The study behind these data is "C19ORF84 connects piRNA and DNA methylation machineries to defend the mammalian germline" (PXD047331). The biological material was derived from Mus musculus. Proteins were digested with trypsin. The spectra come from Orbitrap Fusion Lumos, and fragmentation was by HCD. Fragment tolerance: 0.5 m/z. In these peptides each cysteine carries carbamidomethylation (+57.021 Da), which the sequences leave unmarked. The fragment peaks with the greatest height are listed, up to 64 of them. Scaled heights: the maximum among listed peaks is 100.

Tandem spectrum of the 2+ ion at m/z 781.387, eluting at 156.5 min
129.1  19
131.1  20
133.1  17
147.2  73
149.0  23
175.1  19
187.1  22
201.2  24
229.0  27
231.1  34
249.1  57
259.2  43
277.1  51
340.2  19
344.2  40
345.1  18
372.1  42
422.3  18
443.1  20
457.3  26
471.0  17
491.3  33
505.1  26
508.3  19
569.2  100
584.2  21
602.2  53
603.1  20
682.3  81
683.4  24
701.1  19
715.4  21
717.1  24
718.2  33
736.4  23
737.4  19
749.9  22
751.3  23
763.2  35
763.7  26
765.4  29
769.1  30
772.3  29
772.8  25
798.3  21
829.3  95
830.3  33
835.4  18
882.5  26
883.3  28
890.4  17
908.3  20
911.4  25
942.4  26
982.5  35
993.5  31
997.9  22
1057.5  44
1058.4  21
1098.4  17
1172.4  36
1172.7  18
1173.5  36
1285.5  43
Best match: EFLDDLFIFM[Oxidation]QK
Est. probability: 99%
Next best: nothing close
Modified residues: oxidation on M10
Elemental formula: C74H108N14O21S
Matched intensity: 46%
Cleavages seen: 9 of 11
Taxon: Mus musculus
Measured neutral mass: 1560.759 Da
Annotated peaks:
mz,ion
147.2,y1
422.3,y3
569.2,y4
682.3,y5
829.3,y6
942.4,y7
1057.5,y8
1172.4,y9
1285.5,y10
277.1,b2
505.1,b4
993.5,b8
372.1,b3-18
602.2,b5-18
249.1,a2
772.3,p-18^2+
603.1,b5-18 13C
683.4,y5 13C
830.3,y6 13C
1058.4,y8 13C